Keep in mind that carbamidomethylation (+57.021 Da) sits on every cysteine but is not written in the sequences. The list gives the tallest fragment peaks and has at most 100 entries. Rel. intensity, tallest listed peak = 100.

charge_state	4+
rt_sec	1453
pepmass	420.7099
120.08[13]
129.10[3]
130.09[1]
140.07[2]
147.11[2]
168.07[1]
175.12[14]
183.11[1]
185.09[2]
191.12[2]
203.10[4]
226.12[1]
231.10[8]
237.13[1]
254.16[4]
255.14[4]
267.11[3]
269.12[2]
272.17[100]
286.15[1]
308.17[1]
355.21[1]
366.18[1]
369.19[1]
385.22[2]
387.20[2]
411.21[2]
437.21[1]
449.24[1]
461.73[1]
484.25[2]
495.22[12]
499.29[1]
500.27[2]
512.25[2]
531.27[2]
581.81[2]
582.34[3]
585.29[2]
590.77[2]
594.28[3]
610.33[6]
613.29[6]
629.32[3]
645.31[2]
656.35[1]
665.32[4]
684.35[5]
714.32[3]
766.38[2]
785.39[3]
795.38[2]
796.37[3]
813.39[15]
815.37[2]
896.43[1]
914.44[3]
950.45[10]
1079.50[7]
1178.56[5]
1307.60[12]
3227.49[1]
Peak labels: y1 175.12; y2 272.17; y5 629.32; y6 766.38; b2 231.10; b3 387.20; b4 484.25; b5 613.29; b7 815.37; b8 914.44; b10++ 590.77; y2-H2O 254.16; y2-NH3 255.14; y10-H2O 1178.56; b3-H2O 369.19; b8-H2O 896.43; a2 203.10; internal-VH 237.13; internal-HE 267.11; internal-ER 286.15; internal-AVH 308.17; internal-VHE 366.18; internal-AVHE 437.21; internal-HEID 495.22; internal-ERPE 512.25
Leading candidate: TERPEMAVHEIDPR
Estimated probability: 0.99
Elemental formula: C70H114N22O24S
Mass error: +0.5 ppm
Share of listed intensity explained: 59%
Bonds covered: 10 of 13
Order not fixed by the main ion series: T1-E2, M6-A7, I11-D12

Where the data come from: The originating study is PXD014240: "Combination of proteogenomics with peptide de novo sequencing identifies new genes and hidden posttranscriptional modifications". Sample: Sordaria macrospora. Recorded for this sample: strain: R19027 (wild type); genotype: wild type; genome: PRJNA391581; material: mycelium; time: 7 days; medium: BMM liquid medium; method: trypsin digestion, pH 8. Enzymatic digestion was performed using trypsin.